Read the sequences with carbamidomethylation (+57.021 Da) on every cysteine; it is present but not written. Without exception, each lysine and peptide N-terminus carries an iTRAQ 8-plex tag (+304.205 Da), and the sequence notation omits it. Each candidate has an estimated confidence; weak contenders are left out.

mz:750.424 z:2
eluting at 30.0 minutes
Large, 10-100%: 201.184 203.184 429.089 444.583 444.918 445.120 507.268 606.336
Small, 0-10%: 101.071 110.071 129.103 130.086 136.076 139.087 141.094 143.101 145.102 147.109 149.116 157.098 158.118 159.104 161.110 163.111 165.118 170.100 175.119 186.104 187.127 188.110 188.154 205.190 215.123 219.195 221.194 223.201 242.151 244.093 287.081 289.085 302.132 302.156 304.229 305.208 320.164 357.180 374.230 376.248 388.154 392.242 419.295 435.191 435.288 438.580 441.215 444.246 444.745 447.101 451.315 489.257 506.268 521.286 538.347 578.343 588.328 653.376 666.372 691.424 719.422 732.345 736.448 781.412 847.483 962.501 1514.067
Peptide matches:
* SDVLQDSK: 0.99
Modified residues: only the fixed ones
Elemental formula: C50[13C]14H110N16[15N]2O22
Calculated monoisotopic mass: 1498.8452 Da
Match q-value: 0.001
Observed mass: 1498.833 Da
Peaks accounted for: 451.315 -> y1+, 538.347 -> y2+, 653.376 -> y3+, 392.242 -> b1+, 507.268 -> b2+, 606.336 -> b3+, 719.422 -> b4+, 847.483 -> b5+, 962.501 -> b6+, 489.257 -> b2-H2O+, 588.328 -> b3-H2O+, 578.343 -> a3+, 691.424 -> a4+, 357.180 -> int(LQD), 101.071 -> immonium Q, 305.208 -> tag ion

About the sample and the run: The material is from Rattus rattus. Conditions of this sample: material: INS-1E insulinoma cells; strain: INS-1E. Digestion enzyme: trypsin. Instrument: LTQ Orbitrap Velos; fragmentation: HCD.